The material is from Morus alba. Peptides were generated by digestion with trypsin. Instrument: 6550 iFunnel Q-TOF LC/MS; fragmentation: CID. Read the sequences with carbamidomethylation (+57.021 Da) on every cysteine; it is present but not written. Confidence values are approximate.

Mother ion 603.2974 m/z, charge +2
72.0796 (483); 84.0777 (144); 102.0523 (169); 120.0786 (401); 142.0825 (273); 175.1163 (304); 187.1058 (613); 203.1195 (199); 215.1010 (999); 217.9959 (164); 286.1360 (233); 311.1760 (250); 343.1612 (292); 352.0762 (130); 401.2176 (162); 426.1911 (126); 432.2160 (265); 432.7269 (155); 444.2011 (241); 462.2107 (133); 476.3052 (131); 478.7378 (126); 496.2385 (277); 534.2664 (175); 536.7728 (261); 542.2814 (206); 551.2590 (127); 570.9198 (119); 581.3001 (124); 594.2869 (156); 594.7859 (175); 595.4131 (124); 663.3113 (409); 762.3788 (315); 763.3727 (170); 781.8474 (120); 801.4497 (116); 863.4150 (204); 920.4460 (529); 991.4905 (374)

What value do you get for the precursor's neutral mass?
Using (m/z − 1.00728) × 2, the mass is 1204.580 Da.

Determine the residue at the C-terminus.
R, that is, arginine.

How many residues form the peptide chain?
Residue count: 11.

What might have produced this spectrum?
DVAGTVEEVMR (0.99)

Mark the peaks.
72.0796  immonium V
175.1163  y1
187.1058  a2
215.1010  b2
286.1360  b3
343.1612  b4
426.1911  b5-H2O
432.2160  y7++
444.2011  b5
496.2385  y9++
534.2664  y4
536.7728  y10-H2O++
594.2869  precursor-H2O++
594.7859  precursor-NH3++
663.3113  y5
762.3788  y6
863.4150  y7
920.4460  y8
991.4905  y9